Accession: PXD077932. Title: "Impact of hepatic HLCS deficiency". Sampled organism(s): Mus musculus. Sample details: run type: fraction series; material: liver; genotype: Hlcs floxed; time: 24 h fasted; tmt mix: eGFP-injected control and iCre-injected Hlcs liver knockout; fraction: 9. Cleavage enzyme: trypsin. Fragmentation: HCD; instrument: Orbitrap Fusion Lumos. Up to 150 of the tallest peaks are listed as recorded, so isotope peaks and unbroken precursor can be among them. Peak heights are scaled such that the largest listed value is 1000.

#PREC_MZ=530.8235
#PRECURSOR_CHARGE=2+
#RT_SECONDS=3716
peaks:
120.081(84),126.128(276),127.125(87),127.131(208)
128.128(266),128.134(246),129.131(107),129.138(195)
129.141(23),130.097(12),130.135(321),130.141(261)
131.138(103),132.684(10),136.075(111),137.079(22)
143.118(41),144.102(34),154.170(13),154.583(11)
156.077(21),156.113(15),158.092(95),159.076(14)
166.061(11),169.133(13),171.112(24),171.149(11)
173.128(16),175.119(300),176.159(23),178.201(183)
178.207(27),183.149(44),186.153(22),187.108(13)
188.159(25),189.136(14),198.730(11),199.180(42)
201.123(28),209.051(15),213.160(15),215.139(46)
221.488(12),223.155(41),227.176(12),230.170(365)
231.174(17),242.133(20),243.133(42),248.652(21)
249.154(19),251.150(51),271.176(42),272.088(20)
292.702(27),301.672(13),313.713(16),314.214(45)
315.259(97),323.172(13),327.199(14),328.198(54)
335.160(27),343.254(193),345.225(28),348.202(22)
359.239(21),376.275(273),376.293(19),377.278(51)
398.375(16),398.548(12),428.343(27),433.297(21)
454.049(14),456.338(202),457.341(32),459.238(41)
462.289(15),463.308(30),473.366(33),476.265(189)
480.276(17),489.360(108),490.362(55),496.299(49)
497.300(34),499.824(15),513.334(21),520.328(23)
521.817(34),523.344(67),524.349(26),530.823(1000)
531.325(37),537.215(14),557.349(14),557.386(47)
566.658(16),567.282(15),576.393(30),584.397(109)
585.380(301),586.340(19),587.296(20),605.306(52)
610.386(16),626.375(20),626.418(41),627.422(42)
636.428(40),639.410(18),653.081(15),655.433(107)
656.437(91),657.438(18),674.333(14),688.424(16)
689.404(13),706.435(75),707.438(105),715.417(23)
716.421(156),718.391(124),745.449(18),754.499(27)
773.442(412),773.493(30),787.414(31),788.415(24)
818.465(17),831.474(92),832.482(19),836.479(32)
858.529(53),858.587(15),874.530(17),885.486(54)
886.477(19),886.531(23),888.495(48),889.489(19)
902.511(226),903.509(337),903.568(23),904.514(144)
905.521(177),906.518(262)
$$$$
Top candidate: (tmt)-LLEMGLR [almost certain, 99%]
Mods: a TMT 6/10/11-plex tag on the N-terminus
Elemental formula: C44[13C]4H86N11[15N]O12S
Calculated monoisotopic mass: 1059.6313 Da
Intensity explained: 56%
Bond coverage: 6 of 6
Source protein: Nicotinate phosphoribosyltransferase (Naprt, Q8CC86)
Residues: 165-171
Organism: Mus musculus
Stretches of unproven order: none
Matched peaks: 175.119 y1, 345.225 y3, 476.265 y4, 605.306 y5, 718.391 y6, 343.254 b1, 456.338 b2, 585.380 b3, 716.421 b4, 773.442 b5, 886.531 b6, 158.092 y1-NH3, 271.176 y2-NH3, 328.198 y3-NH3, 459.238 y4-NH3, 587.296 y5-H2O, 315.259 a1, 428.343 a2, 557.386 a3, 688.424 a4, 745.449 a5, 858.529 a6, 521.817 prec-H2O++, 530.823 prec++, 230.170 tag ion, 126.128 reporter ion, 127.125 reporter ion, 127.131 reporter ion, 128.128 reporter ion, 128.134 reporter ion, 129.131 reporter ion, 129.138 reporter ion, 129.141 reporter ion, 130.135 reporter ion, 130.141 reporter ion, 131.138 reporter ion, 231.174 tag ion 13C, 457.341 b2 13C, 531.325 prec++ 13C